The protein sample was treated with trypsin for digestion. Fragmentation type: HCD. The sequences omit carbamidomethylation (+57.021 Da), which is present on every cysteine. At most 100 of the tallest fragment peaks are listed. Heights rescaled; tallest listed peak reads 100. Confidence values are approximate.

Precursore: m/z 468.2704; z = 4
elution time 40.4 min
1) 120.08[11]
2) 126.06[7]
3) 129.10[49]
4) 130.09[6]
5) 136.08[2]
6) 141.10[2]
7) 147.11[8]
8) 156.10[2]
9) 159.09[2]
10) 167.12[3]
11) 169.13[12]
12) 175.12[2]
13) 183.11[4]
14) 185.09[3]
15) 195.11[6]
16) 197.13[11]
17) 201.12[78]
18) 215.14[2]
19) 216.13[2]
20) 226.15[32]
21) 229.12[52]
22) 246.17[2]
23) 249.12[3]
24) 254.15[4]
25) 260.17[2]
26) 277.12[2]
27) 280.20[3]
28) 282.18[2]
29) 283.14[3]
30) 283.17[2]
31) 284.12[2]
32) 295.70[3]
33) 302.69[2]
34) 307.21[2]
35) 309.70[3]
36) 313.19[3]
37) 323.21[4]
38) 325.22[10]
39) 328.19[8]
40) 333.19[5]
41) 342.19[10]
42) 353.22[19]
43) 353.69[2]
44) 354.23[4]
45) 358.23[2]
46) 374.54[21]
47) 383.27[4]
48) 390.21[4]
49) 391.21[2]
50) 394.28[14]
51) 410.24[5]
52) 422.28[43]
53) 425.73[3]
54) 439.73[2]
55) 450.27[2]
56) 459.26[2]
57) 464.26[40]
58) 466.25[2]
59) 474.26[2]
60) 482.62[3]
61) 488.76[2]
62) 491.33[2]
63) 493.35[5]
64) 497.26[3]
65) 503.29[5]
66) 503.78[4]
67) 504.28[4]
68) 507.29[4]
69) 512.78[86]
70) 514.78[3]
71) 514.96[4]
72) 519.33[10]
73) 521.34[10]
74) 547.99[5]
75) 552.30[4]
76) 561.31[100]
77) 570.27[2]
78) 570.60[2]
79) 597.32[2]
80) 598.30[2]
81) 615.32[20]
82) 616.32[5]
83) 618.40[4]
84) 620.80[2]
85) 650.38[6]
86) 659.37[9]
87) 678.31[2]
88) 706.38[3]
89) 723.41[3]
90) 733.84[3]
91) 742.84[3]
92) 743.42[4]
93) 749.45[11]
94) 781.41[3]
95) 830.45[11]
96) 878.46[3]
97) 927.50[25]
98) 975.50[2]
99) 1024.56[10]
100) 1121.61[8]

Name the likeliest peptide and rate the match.
N(+0.98)LVPKPVPPPSKPNAWK (99%)

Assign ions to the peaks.
y_1 147.11, y_2 333.19, y_5 615.32, y_6 743.42, y_7 830.45, y_8 927.50, y_8++ 464.26, y_9 1024.56, y_9++ 512.78, y_9+++ 342.19, y_10 1121.61, y_10++ 561.31, y_10+++ 374.54, y_12++ 659.37, y_13++ 723.41, y_13+++ 482.62, y_14+++ 514.96, y_15+++ 547.99, b_2 229.12, b_3 328.19, b_6 650.38, b_7 749.45, y_1-H2O 129.10, y_1-NH3 130.09, y_5-NH3 598.30, y_9-H2O++ 503.78, y_10-H2O++ 552.30, a_2 201.12, internal PP-CO 167.12, internal VP-CO 169.13, internal PS 185.09, internal PP 195.11, internal VP 197.13, internal SK 216.13, internal PK 226.15, internal PNA 283.14, internal PSK 313.19, internal PKP 323.21, internal VPK 325.22, internal PPSK 410.24, internal VPKP 422.28, internal PPPSK 507.29, internal PKPVP 519.33, imm. W 159.09, y_9-H2O++ 13C 504.28

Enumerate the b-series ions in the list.
b2, b3, b6 and b7.